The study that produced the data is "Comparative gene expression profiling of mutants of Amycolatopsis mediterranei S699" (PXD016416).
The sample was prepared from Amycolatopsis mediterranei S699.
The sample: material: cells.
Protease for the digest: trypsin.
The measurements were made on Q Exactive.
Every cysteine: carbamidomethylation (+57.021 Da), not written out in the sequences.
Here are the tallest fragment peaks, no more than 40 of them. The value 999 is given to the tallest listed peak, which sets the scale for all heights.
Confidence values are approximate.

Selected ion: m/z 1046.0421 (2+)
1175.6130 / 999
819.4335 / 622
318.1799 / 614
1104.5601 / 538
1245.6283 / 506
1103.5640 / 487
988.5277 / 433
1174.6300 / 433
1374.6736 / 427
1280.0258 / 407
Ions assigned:
y10 1103.5640
y12 1245.6283
y13 1374.6736
b3 318.1799
b10 988.5277
y10 iso1 1104.5601
Peptide: FLGLGTQEAADAVNDLITSR [60%]